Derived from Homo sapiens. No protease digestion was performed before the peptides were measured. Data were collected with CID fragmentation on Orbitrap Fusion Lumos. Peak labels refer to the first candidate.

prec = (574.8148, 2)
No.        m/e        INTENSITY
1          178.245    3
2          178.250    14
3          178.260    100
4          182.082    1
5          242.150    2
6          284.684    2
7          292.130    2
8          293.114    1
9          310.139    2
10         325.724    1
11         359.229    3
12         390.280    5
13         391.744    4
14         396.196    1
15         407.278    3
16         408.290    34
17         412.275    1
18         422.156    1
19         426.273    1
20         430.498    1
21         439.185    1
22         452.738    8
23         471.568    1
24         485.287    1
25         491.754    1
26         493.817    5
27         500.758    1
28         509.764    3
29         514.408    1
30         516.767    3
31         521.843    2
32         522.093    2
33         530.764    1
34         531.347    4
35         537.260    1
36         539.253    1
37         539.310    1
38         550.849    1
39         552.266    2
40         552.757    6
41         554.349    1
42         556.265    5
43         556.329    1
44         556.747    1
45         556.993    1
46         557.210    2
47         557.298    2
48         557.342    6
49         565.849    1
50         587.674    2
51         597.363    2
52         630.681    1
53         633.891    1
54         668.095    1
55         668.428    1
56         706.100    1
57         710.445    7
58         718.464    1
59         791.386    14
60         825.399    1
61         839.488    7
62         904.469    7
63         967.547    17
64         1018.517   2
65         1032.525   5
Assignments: y1 = 182.082 | y2-H2O = 292.130 | y2-NH3 = 293.114 | y2 = 310.139 | y3-NH3 = 422.156 | y3 = 439.185 | y4 = 552.266 | b6 = 597.363 | b7 = 710.445 | y7 = 825.399 | b8 = 839.488 | b9 = 967.547 | y9-NH3 = 1018.517
Ranking: {"LPLSSVLEQY": 0.90}
PTMs: none
Formula: C53H85N11O17
Calculated mass: 1147.6125 Da
Error: +2.2 ppm
Share of listed intensity explained: 14%
Bond coverage: 5 of 9
Precursor neutral mass: 1147.615 Da
Residues whose order the peaks leave open: L1-L3, S4-V6